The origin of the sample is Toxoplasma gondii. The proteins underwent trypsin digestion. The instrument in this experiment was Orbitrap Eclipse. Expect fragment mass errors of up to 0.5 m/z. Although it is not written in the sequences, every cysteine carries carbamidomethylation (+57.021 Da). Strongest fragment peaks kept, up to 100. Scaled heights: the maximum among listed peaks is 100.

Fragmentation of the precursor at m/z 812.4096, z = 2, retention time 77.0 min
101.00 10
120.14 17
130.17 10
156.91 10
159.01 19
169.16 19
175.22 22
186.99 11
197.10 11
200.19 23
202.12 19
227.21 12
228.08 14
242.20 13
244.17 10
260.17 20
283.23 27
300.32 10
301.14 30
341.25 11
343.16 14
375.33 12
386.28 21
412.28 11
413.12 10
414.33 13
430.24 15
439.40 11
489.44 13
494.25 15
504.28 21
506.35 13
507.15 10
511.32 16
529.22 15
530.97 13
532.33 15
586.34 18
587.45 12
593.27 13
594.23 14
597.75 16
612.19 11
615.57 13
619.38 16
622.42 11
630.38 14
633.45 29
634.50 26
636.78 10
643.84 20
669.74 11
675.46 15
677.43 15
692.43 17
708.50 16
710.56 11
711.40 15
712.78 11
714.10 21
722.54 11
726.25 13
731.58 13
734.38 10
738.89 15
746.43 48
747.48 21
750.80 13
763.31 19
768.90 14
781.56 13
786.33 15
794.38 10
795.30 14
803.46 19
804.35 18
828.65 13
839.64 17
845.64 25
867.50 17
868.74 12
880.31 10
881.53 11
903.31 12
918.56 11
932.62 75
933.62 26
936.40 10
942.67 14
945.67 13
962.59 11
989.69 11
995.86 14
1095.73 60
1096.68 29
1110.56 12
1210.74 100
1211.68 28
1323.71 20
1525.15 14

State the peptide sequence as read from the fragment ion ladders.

Given a precursor m/z of 812.4096 and a charge of 2+, the neutral mass equals 1622.805 Da.

In the y series, reading runs from the C-terminus and begins at water plus a proton (19.018):
y2 260.17: +241.15 = a gap that fits K/Q + L/I (order open)
y3 375.33: +115.16 = D
y4 504.28: +128.95 = E
y5 633.45: +129.17 = E
y6 746.43: +112.98 = L/I
y7 845.64: +99.21 = V
y8 932.62: +86.98 = S
y9 1095.73: +163.11 = Y
y10 1210.74: +115.01 = D
y11 1323.71: +112.97 = L/I
Step from the final y ion to the whole peptide (MH+): 300.10 = a gap that fits H + Y, or N + W (order open)

b ladder, read from the N-terminal end, beginning with a proton (1.007):
b 186.99: +185.98 = a gap that fits W, or A + D, or E + G, or S + V (order open)
b 301.14: +114.15 = N
b 414.33: +113.19 = L/I
b 529.22: +114.89 = D
b 692.43: +163.21 = Y

Sequence with mass gaps: [185.98 Da]NLDYSVLEED[241.15 Da]. Read L as L or I.

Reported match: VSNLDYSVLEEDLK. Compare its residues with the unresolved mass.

Gap 185.98 -> VS (186.100)
Gap 241.15 -> LK (241.179)
Total: 1622.804 Da calculated, 1622.805 Da from the precursor.

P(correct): 0.99
Fragment annotation:
y10	1210.74
y8	932.62
y9	1095.73
y6	746.43
b3	301.14
y9 isotope	1096.68
y5	633.45
y10 isotope	1211.68
b3-18	283.23
y8 isotope	933.62
y7	845.64
y6 isotope	747.48
y4	504.28
a4	386.28
y2	260.17
y11	1323.71
b2-18	169.16
prec-18^2	803.46
b6	692.43
b5-18	511.32
b5	529.22
b6-17	675.46
y2-18	242.20
b4	414.33
y3	375.33
b2	186.99
y1-17	130.17